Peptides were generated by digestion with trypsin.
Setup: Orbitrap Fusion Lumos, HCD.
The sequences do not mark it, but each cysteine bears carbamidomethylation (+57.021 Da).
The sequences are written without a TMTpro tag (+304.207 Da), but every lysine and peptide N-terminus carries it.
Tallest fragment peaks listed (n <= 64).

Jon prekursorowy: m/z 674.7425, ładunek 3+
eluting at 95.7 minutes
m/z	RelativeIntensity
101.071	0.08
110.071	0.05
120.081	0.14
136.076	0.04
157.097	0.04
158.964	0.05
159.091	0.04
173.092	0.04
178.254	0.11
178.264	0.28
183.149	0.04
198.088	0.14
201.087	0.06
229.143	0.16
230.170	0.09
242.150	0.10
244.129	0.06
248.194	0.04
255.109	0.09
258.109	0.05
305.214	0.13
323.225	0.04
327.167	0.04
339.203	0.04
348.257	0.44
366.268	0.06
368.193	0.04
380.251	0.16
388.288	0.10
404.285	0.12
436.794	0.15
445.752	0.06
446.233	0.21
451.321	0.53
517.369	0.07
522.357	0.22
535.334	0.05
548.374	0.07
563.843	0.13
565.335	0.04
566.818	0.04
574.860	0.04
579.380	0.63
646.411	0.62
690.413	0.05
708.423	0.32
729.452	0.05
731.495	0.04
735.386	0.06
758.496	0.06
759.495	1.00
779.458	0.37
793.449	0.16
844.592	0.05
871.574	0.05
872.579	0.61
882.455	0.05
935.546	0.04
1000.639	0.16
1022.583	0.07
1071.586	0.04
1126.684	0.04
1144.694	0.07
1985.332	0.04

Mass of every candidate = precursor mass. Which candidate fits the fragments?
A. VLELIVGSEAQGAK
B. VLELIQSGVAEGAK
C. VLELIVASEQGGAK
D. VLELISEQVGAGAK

B. How many b and y ions match? 8 for A, 14 for B, 8 for C and 8 for D.

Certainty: confident, 99%
Peak assignments: y1 (451.321), y2 (522.357), y3 (579.380), y4 (708.423), y5 (779.458), y7 (935.546), y8 (1022.583), b1 (404.285), b2 (517.369), b3 (646.411), b4 (759.495), b5 (872.579), b6 (1000.639), b8 (1144.694), y4-H2O (690.413), y9-H2O^2 (566.818), b8-H2O (1126.684), a4 (731.495), internal GV (157.097), internal AE-CO (173.092), internal AE (201.087), internal IQ (242.150), internal SGV (244.129), internal AEG (258.109), immonium Q (101.071), tag ion (305.214)